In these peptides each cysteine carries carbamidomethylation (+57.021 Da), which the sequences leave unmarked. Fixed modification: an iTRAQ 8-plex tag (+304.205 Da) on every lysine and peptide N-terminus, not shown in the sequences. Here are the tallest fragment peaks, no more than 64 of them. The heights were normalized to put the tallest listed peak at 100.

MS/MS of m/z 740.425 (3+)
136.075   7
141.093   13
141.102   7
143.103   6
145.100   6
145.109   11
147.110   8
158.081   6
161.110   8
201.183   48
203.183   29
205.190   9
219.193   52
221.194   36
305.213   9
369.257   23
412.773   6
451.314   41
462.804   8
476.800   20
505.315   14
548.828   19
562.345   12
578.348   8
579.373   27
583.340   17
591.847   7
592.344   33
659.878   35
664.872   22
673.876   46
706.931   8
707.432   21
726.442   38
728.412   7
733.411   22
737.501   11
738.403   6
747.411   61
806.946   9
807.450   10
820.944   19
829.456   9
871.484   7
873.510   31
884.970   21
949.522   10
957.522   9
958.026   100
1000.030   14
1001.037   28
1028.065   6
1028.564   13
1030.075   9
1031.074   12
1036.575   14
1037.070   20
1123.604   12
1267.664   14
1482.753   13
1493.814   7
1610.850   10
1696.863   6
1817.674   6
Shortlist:
#1 KSQGSSYFFQK	0.99
Chemical formula: C81[13C]21H159N24[15N]3O27
Theoretical neutral mass: 2218.2514 Da
Share of listed intensity explained: 46%
Bond coverage: 10 of 10
Fragment ions:
136.075   7 [immonium Y]
141.093   13 [?]
141.102   7 [?]
143.103   6 [?]
145.100   6 [?]
145.109   11 [?]
147.110   8 [?]
158.081   6 [?]
161.110   8 [?]
201.183   48 [?]
203.183   29 [?]
205.190   9 [?]
219.193   52 [?]
221.194   36 [?]
305.213   9 [tag ion]
369.257   23 [b1++]
412.773   6 [b2++]
451.314   41 [y1]
462.804   8 [?]
476.800   20 [b3++]
505.315   14 [b4++]
548.828   19 [b5++]
562.345   12 [y2-NH3]
578.348   8 [?]
579.373   27 [y2]
583.340   17 [b6-H2O++]
591.847   7 [?]
592.344   33 [b6++]
659.878   35 [?]
664.872   22 [b7-H2O++]
673.876   46 [b7++]
706.931   8 [?]
707.432   21 [?]
726.442   38 [y3]
728.412   7 [?]
733.411   22 [?]
737.501   11 [b1]
738.403   6 [b8-H2O++]
747.411   61 [b8++]
806.946   9 [?]
807.450   10 [?]
820.944   19 [b9++]
829.456   9 [?]
871.484   7 [?]
873.510   31 [y4]
884.970   21 [b10++]
949.522   10 [?]
957.522   9 [?]
958.026   100 [?]
1000.030   14 [?]
1001.037   28 [?]
1028.065   6 [?]
1028.564   13 [?]
1030.075   9 [?]
1031.074   12 [?]
1036.575   14 [y5]
1037.070   20 [?]
1123.604   12 [y6]
1267.664   14 [y8]
1482.753   13 [y10]
1493.814   7 [b8]
1610.850   10 [?]
1696.863   6 [?]
1817.674   6 [?]

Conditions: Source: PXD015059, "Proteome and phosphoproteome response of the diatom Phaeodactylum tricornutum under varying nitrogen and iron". In terms of species, the sample is from Phaeodactylum tricornutum. Sample conditions: material: cells; fraction: fraction 4. Instrument of acquisition: LTQ Orbitrap Velos.